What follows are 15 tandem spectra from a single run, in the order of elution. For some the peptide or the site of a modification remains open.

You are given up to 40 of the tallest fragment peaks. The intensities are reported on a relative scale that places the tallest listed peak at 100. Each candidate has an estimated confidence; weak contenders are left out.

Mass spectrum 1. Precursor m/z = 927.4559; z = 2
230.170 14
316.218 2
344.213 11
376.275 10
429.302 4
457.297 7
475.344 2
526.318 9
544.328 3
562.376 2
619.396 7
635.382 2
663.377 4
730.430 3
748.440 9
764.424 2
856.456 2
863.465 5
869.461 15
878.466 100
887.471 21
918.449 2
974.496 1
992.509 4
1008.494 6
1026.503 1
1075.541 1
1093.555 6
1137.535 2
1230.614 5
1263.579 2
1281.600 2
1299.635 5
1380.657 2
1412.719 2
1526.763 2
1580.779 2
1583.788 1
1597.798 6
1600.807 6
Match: (tmt)-NLSHT(ph)Q(deam)DEGSVK(tmt), strong, 90%
Assignments: y1+ +K(tmt) at 376.275, y2+ +V at 475.344, y3+ +S at 562.376, y4+ +G at 619.396, y5+ +E at 748.440, y6+ +D at 863.465, y7+ +Q(deam) at 992.509, b1+ +(tmt)-N at 344.213, b2+ +L at 457.297, b3+ +S at 544.328, y5-H2O+ at 730.430, y7-H2O+ at 974.496, y8-H3PO4+ at 1075.541, y10-H3PO4+ at 1299.635, y11-H3PO4+ at 1412.719, b3-H2O+ at 526.318, b4-H2O+ at 663.377, b5-H3PO4+ at 764.424, b7-H3PO4+ at 1008.494, b8-H3PO4+ at 1137.535, b10-H3PO4+ at 1281.600, b11-H3PO4+ at 1380.657, a1+ at 316.218, a2+ at 429.302, parent-H3PO4++ at 878.466, parent-H2O++ at 918.449, whole tag at 230.170

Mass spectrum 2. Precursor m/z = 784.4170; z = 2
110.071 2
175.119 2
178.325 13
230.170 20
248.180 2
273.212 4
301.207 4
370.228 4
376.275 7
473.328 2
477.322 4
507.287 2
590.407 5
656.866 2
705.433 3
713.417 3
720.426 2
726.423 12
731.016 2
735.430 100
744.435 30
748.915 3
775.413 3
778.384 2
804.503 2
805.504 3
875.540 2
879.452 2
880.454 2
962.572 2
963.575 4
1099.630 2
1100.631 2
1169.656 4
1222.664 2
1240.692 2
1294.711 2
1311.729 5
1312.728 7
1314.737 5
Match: (tmt)-AS(ph)HSAVDITK(tmt) selected as M+1, very strong, 99%
Assignments: y1+ +K(tmt) at 376.275, y2+ +T at 477.322, y3+ +I at 590.407, y4+ +D at 705.433, y5+ +V at 804.503, y6+ +A at 875.540, y7+ +S at 962.572, y8+ +H at 1099.630, b1+ +(tmt)-A at 301.207, b2-H3PO4+ at 370.228, b3-H3PO4+ at 507.287, b7-H3PO4+ at 879.452, a1+ at 273.212, imm. H at 110.071, whole tag at 230.170, y5+ M+1 at 805.504, b7-H3PO4+ M+1 at 880.454, y7+ M+1 at 963.575, y8+ M+1 at 1100.631

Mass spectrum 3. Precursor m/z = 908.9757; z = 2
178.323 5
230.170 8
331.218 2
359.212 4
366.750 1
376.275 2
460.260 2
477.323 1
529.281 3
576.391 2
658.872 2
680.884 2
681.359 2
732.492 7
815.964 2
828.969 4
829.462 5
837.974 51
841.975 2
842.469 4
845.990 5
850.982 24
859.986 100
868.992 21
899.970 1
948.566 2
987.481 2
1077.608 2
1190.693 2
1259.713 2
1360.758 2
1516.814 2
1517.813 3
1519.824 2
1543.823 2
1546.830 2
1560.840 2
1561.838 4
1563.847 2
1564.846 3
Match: (tmt)-Q(deam)T(ph)SIETDRVTK(tmt), strong, 90%
Assignments: y1+ +K(tmt) at 376.275, y2+ +T at 477.323, y3+ +V at 576.391, y4+ +R at 732.492, y6+ +TD at 948.566, y7+ +E at 1077.608, y8+ +I at 1190.693, b1+ +(tmt)-Q(deam) at 359.212, y9-H2O+ at 1259.713, y10-H3PO4+ at 1360.758, y10-H3PO4++ at 680.884, b3-H3PO4+ at 529.281, b7-H3PO4+ at 987.481, a1+ at 331.218, parent-H3PO4++ at 859.986, parent-H2O++ at 899.970, whole tag at 230.170

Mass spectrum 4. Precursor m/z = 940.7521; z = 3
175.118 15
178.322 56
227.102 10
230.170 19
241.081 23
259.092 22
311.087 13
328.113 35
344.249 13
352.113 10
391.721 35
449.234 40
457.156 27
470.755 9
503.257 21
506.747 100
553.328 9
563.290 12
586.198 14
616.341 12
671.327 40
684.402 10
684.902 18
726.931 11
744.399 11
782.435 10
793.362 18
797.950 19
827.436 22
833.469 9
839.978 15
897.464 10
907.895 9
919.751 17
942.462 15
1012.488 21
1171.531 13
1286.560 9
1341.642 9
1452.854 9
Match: (tmt)-RPSPDDDLTDEDNDDM(ox)QLQAQ(deam)R, moderate, 70%; or (tmt)-RPSPDDDLTDEDNDDM(ox)QLQ(deam)AQR, very weak, 25%
Assignments for the leading candidate: y1+ +R at 175.118, y4+ +QAQ(deam) at 503.257, y5+ +L at 616.341, y6+ +Q at 744.399, b5+ at 782.435, b5++ at 391.721, b6+ +D at 897.464, b6++ at 449.234, b7+ +D at 1012.488, b7++ at 506.747, b8++ +L at 563.290, b10+ +TD at 1341.642, b10++ at 671.327, b12++ +ED at 793.362, b14++ +ND at 907.895, y7-CH4SO+ at 827.436, y8-CH4SO+ at 942.462, y10-CH4SO+ at 1171.531, y11-CH4SO+ at 1286.560, b3-NH3+ at 553.328, internal PDD at 328.113, whole tag at 230.170

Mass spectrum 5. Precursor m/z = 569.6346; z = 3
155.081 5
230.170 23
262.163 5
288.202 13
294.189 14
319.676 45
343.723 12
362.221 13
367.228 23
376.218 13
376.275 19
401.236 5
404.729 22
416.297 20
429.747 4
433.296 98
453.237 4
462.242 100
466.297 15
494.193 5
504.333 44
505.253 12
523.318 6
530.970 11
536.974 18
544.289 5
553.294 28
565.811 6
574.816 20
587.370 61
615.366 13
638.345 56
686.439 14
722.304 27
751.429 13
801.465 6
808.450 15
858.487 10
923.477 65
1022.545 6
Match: (tmt)-HVGDLGN(deam)VT(ph)AGK(tmt), strong, 90%
Assignments: y1+ +K(tmt) at 376.275, y2+ +G at 433.296, y3+ +A at 504.333, b1+ +(tmt)-H at 367.228, b2+ +V at 466.297, b3+ +G at 523.318, b3++ at 262.163, b4+ +D at 638.345, b4++ at 319.676, b5+ +L at 751.429, b5++ at 376.218, b6+ +G at 808.450, b6++ at 404.729, b7+ +N(deam) at 923.477, b7++ at 462.242, b8+ +V at 1022.545, y4-H3PO4+ at 587.370, y4-H3PO4++ at 294.189, y5-H3PO4+ at 686.439, y5-H3PO4++ at 343.723, y6-H3PO4+ at 801.465, y6-H3PO4++ at 401.236, y7-H3PO4+ at 858.487, y7-H3PO4++ at 429.747, b7-H2O++ at 453.237, b9-H3PO4++ at 553.294, parent-H3PO4+++ at 536.974, whole tag at 230.170

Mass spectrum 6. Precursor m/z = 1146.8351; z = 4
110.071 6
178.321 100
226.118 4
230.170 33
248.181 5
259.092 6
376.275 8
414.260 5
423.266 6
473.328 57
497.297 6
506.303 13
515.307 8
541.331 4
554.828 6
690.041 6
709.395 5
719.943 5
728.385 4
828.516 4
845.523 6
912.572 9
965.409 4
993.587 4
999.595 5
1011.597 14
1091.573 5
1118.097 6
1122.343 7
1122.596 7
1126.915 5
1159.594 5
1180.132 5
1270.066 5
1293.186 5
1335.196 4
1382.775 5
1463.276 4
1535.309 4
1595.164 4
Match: (tmt)-GNK(tmt)SPS(ph)PPPDGSPAATPEIRVNHEPEPASGASPGATIPK(tmt) selected as M+2, moderate, 80%; or (tmt)-GNK(tmt)S(ph)PSPPPDGSPAATPEIRVNHEPEPASGASPGATIPK(tmt) selected as M+2, very weak, 5%
Assignments for the leading candidate: y1+ +K(tmt) at 376.275, y2+ +P at 473.328, y7+ at 912.572, y8+ +S at 999.595, y13+ at 1382.775, y20++ at 1122.596, b4+ at 845.523, b4++ at 423.266, b4-H2O++ at 414.260, b6-H3PO4+ at 1011.597, b6-H2O+ at 1091.573, b6-H3PO4++ at 506.303, b7-H3PO4++ at 554.828, b10-H3PO4++ at 709.395, internal PGA at 226.118, imm. H at 110.071, whole tag at 230.170

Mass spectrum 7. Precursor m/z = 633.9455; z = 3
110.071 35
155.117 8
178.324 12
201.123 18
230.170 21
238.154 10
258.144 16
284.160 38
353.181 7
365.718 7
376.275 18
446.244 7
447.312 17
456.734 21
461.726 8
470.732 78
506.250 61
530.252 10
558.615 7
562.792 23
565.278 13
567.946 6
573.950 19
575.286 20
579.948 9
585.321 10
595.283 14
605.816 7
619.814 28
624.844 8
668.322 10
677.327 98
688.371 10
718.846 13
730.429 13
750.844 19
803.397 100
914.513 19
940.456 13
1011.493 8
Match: (tmt)-SEELDHALNDM(ox)TS(ph)I, strong, 85%; or (tmt)-SEELDHALNDM(ox)T(ph)SI, very weak, 15%
Assignments for the leading candidate: b2+ +(tmt)-SE at 446.244, b3+ +E at 575.286, b4+ +L at 688.371, b5+ +D at 803.397, b6+ +H at 940.456, b6++ at 470.732, b7+ +A at 1011.493, b7++ at 506.250, b8++ +L at 562.792, b9++ +N at 619.814, b10++ +D at 677.327, b11++ +M(ox) at 750.844, y2-H3PO4+ at 201.123, b6-H2O++ at 461.726, b10-H2O++ at 668.322, imm. H at 110.071, whole tag at 230.170

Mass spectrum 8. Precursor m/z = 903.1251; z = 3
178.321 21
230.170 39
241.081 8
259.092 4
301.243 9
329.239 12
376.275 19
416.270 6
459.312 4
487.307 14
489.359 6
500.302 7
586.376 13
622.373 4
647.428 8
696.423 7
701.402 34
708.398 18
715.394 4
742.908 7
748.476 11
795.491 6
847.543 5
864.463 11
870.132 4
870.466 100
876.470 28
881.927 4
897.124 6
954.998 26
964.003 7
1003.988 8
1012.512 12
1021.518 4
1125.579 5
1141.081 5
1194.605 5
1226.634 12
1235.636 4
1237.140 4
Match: (tmt)-VSAVN(deam)GAGK(tmt)GDS(ph)C(mmts)EVTGTIK(tmt), strong, 90%
Assignments: y1+ +K(tmt) at 376.275, y2+ +I at 489.359, y4+ +GT at 647.428, y5+ +T at 748.476, y6+ +V at 847.543, y8+ +C(mmts)E at 1125.579, y15++ at 1003.988, b1+ +(tmt)-V at 329.239, b2+ +S at 416.270, b3+ +A at 487.307, b4+ +V at 586.376, b5+ +N(deam) at 701.402, b9++ at 622.373, b11++ +GD at 708.398, y9-H3PO4+ at 1194.605, y15-H3PO4++ at 954.998, y16-H3PO4++ at 1012.512, y19-H3PO4++ at 1141.081, b12-H3PO4++ at 742.908, b14-H3PO4++ at 881.927, a1+ at 301.243, a3+ at 459.312, parent-H3PO4+++ at 870.466, parent-H2O+++ at 897.124, whole tag at 230.170

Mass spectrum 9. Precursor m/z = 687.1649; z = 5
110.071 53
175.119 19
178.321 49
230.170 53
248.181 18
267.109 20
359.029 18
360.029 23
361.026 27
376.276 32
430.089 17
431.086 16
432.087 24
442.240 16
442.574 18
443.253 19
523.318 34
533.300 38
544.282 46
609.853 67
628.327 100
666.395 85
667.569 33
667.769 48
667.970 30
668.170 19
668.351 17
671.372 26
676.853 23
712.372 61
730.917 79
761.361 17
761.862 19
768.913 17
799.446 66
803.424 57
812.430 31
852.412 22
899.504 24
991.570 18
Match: (tmt)-SVRPTDS(ph)N(deam)VSPAISIHEIGAVGATK(tmt)TER, strong, 90%
Assignments: y1+ +R at 175.119, y7+ at 991.570, y10++ +GAV at 609.853, y11++ +I at 666.395, y12++ +E at 730.917, y13++ +H at 799.446, y13+++ at 533.300, y15++ +SI at 899.504, b6++ at 443.253, b12++ at 761.361, b10-H3PO4++ at 628.327, b11-H3PO4++ at 676.853, b12-H3PO4++ at 712.372, b13-H3PO4++ at 768.913, b14-H3PO4++ at 812.430, b14-H2O++ at 852.412, parent-H3PO4^5 at 667.569, internal HE at 267.109, imm. H at 110.071, whole tag at 230.170, parent-H3PO4^5 M+1 at 667.769, parent-H3PO4^5 M+2 at 667.970, parent-H3PO4^5 M+3 at 668.170, b12++ M+1 at 761.862

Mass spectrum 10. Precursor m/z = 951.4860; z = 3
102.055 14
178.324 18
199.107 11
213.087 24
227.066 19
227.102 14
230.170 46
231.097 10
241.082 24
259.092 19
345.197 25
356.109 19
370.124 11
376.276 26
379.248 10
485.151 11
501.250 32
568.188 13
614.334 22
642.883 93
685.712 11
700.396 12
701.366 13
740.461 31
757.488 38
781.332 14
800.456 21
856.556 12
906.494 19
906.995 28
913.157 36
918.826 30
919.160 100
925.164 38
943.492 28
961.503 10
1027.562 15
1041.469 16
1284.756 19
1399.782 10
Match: (tmt)-DSS(ph)ISLEPDLSNGGSNIVPQRK(tmt) selected as M+1, weak, 40%; or (tmt)-DSSISLEPDLS(ph)N(deam)GGSNIVPQRK(tmt), very weak, 25%; or (tmt)-DS(ph)SISLEPDLSNGGSNIVPQRK(tmt) selected as M+1, very weak, 20%
Assignments for the leading candidate: y1+ +K(tmt) at 376.276, y4+ +PQR at 757.488, y4++ at 379.248, y5+ +V at 856.556, y10+ at 1284.756, y10++ at 642.883, b1+ +(tmt)-D at 345.197, b7+ at 1041.469, y4-NH3+ at 740.461, b3-H3PO4+ at 501.250, b4-H3PO4+ at 614.334, b5-H3PO4+ at 701.366, b5-H2O+ at 781.332, b7-H3PO4+ at 943.492, internal EP-CO at 199.107, internal PD at 213.087, internal EP at 227.102, imm. E at 102.055, whole tag at 230.170

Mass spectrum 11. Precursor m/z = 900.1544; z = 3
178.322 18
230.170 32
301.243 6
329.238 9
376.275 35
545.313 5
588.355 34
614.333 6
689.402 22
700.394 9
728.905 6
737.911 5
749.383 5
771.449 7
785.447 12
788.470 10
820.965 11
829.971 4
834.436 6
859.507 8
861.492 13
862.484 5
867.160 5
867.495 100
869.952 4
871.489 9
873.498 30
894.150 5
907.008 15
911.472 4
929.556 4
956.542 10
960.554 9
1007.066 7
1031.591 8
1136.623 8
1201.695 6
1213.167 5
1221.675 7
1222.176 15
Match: (tmt)-VSES(ph)EGK(tmt)LEGLATAVTPN(deam)K(tmt), strong, 90%
Assignments: y1+ +K(tmt) at 376.275, y3+ +PN(deam) at 588.355, y4+ +T at 689.402, y5+ +V at 788.470, y6+ +A at 859.507, y7+ +T at 960.554, y8+ +A at 1031.591, y10+ +GL at 1201.695, y14++ at 929.556, b1+ +(tmt)-V at 329.238, b3+ +SE at 545.313, b9++ at 749.383, b11++ +GL at 834.436, b12++ +A at 869.952, y5-NH3+ at 771.449, y18-H3PO4++ at 1136.623, b4-H3PO4+ at 614.333, b9-H3PO4++ at 700.394, b10-H3PO4++ at 728.905, b11-H3PO4++ at 785.447, b12-H3PO4++ at 820.965, b13-H3PO4++ at 871.489, b13-H2O++ at 911.472, b14-H3PO4++ at 907.008, b15-H3PO4++ at 956.542, b16-H3PO4++ at 1007.066, a1+ at 301.243, parent-H3PO4+++ at 867.495, parent-H2O+++ at 894.150, whole tag at 230.170

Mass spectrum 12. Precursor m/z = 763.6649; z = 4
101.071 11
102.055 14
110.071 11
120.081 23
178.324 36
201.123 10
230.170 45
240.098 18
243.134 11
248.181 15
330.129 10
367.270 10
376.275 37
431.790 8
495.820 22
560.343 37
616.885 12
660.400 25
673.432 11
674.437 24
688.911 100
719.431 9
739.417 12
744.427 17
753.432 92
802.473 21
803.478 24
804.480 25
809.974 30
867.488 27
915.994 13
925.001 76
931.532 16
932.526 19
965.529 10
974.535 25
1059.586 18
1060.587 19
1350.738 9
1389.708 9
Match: (tmt)-IRLEQQVEDLEC(mmts)SLEQEK(tmt)K(tmt) selected as M+1, moderate, 80%; or something unlisted, very weak, 20%
Assignments: y1+ +K(tmt) at 376.275, y2++ +K(tmt) at 367.270, y3++ +E at 431.790, y4++ +Q at 495.820, y5++ +E at 560.343, y6++ +L at 616.885, y7++ +S at 660.400, imm. Q at 101.071, imm. E at 102.055, whole tag at 230.170

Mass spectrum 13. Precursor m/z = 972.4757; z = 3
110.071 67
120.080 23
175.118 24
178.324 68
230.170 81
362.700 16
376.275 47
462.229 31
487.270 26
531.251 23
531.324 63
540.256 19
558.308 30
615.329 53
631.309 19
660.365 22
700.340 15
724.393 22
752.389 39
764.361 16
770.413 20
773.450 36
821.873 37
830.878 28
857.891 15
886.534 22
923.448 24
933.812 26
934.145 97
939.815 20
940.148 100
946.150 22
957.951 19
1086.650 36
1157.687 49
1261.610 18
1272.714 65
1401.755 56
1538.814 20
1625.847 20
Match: (tmt)-Q(deam)GAAGHGGGS(ph)SLSHEDALSLLEGLVSR, strong, 90%
Assignments: y1+ +R at 175.118, y5+ at 531.324, y6+ +E at 660.365, y7+ +L at 773.450, y8+ +L at 886.534, y10+ +LS at 1086.650, y11+ +A at 1157.687, y12+ +D at 1272.714, y13+ +E at 1401.755, y14+ +H at 1538.814, y15+ +S at 1625.847, b3+ +(tmt)-Q(deam)GA at 487.270, b4+ +A at 558.308, b5+ +G at 615.329, b6+ +H at 752.389, b9+ +GGG at 923.448, b9++ at 462.229, b11-H3PO4++ at 540.256, b16-H3PO4++ at 830.878, a6+ at 724.393, parent-H3PO4+++ at 939.815, imm. H at 110.071, whole tag at 230.170

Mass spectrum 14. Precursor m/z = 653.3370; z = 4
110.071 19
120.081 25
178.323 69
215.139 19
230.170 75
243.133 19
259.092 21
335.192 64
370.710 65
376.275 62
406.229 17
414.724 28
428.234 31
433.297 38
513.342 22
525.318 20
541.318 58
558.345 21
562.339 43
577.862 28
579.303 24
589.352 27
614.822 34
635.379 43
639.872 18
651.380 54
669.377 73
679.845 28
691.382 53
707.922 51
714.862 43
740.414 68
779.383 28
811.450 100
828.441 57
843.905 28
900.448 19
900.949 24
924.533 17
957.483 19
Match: (tmt)-S(-h2o)ELQAALEEAEASLEHEEGK(tmt), moderate, 75%; or (tmt)-SE(-h2o)LQAALEEAEASLEHEEGK(tmt), very weak, 15%
Assignments for the leading candidate: y1+ +K(tmt) at 376.275, y2+ +G at 433.297, y3+ +E at 562.339, y4+ +E at 691.382, y5+ +H at 828.441, y5++ at 414.724, y6+ +E at 957.483, y8++ +SL at 579.303, y9++ +A at 614.822, y11++ +AE at 714.862, y12++ +E at 779.383, y13++ +E at 843.905, y14++ +L at 900.448, b2+ +(tmt)-S(-h2o)E at 428.234, b3+ +L at 541.318, b4+ +Q at 669.377, b5+ +A at 740.414, b6+ +A at 811.450, b7+ +L at 924.533, internal EL-CO at 215.139, internal EL at 243.133, internal EE at 259.092, imm. H at 110.071, whole tag at 230.170, y14++ M+1 at 900.949

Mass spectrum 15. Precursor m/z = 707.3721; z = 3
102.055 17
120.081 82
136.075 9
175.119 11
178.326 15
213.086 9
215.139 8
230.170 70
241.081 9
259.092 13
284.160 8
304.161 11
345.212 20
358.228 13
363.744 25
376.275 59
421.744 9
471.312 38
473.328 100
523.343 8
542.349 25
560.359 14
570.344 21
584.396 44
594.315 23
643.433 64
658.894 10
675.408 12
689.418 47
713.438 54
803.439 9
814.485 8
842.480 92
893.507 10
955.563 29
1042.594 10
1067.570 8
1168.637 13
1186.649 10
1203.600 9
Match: (tmt)-QIIEQ(deam)LSSGFFS(ph)PK(tmt), strong, 90%
Assignments: y1+ +K(tmt) at 376.275, y2+ +P at 473.328, b1+ +(tmt)-Q at 358.228, b2+ +I at 471.312, b3+ +I at 584.396, b4+ +E at 713.438, b5+ +Q(deam) at 842.480, b6+ +L at 955.563, b7+ +S at 1042.594, b9+ +SG at 1186.649, y3-H3PO4+ at 542.349, y4-H3PO4+ at 689.418, y4-H3PO4++ at 345.212, y6-H3PO4+ at 893.507, y8-H3PO4+ at 1067.570, b9-H2O+ at 1168.637, a5+ at 814.485, internal EQ(deam)-H2O at 241.081, internal EQ(deam) at 259.092, imm. E at 102.055, imm. F at 120.081, whole tag at 230.170

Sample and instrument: The sample was sourced from Mus musculus. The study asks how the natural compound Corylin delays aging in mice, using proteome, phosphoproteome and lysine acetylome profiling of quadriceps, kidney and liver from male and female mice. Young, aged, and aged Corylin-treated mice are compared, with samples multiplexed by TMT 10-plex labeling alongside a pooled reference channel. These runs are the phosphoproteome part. Recorded for this sample: strain: C57BL/6J; material: quadriceps muscle; extract: TiO2 phosphopeptide enrichment (acetyl-lysine flow-through); sex: female; mixed groups: young, aged, aged + Corylin, pooled reference. Proteolysis was carried out with trypsin. Data acquired on Orbitrap Fusion Lumos.